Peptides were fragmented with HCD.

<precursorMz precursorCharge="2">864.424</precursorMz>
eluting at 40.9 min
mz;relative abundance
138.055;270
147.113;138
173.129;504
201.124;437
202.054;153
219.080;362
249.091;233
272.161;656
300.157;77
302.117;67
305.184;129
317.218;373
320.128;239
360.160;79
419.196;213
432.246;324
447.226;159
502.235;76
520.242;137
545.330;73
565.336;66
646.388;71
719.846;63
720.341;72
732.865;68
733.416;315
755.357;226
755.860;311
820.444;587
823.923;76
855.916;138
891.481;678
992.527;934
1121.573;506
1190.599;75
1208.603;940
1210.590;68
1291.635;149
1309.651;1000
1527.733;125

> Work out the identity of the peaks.
147.11 is y1 | 317.22 is y3 | 432.25 is y4 | 545.33 is y5 | 733.42 is y7 | 820.44 is y8 | 891.48 is y9 | 992.53 is y10 | 1121.57 is y11 | 1208.60 is y12 | 1309.65 is y13 | 1527.73 is y15 | 201.12 is b2 | 272.16 is b3 | 419.20 is b4 | 520.24 is b5 | 1190.60 is y12-18 | 1291.64 is y13-18 | 719.85 is y14-18(2+) | 720.34 is y14-17(2+) | 755.36 is y15-18(2+) | 502.24 is b5-18 | 173.13 is a2 | 855.92 is parent-17(2+) | 219.08 is int(AM[Oxidation]) | 249.09 is int(M[Oxidation]T) | 302.12 is int(AM[Oxidation]T-18) | 320.13 is int(AM[Oxidation]T) | 755.86 is y15-18(2+) iso1

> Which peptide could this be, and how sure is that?
SIAM[Oxidation]TSETASSTIDGLK (very high)

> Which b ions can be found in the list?
b2, b3, b4 and b5.

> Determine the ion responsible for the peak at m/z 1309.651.
m/z 1309.651: y13, the last 13 residues (TSETASSTIDGLK), charge 1+.

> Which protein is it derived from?
Rab proteins geranylgeranyltransferase component A 1 (CHM, P24386), residues 340 to 356.